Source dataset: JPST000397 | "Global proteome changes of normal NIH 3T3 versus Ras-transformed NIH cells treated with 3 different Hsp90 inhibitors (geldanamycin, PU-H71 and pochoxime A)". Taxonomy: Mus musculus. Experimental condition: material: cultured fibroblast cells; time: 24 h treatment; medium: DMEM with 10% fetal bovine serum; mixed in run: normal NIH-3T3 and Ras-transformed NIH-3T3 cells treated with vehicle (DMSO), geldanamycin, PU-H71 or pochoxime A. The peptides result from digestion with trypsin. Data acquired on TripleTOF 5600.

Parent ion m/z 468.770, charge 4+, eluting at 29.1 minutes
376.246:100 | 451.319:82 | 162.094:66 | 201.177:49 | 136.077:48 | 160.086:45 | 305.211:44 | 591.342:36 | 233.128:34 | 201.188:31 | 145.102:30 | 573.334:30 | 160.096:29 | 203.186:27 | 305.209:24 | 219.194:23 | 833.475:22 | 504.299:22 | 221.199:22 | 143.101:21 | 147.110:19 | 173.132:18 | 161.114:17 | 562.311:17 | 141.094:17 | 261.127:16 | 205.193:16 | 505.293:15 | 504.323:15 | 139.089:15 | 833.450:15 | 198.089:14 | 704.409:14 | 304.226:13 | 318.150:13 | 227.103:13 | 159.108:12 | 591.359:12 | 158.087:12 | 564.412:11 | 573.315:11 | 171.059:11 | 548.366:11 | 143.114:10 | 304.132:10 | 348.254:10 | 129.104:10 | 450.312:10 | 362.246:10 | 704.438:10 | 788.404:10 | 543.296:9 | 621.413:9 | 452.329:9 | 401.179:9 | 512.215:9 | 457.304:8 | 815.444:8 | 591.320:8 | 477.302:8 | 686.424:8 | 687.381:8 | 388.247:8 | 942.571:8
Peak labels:
  136.08 imm(Y)
  305.21 cleaved tag
  348.25 a1+
  376.25 b1+
  451.32 y1+
  504.30 b2+
  564.41 y2+
  573.33 b3-H2O+
  591.34 b3+
  621.41 y3+
  686.42 b4-H2O+
  704.44 b4+
  815.44 b5-H2O+
  833.48 b5+
  942.57 y6+
Ranking:
  [iTRAQ8plex]-AQSLEPYGTGLK[iTRAQ8plex] (0.99)
Modified residues: an iTRAQ 8-plex tag on the N-terminus and an iTRAQ 8-plex tag on K12
Share of listed intensity explained: 34%
Backbone bonds with an ion: 9 of 11
Protein: KN motif and ankyrin repeat domain-containing protein 2 (Kank2, Q8BX02)
Location: 356-367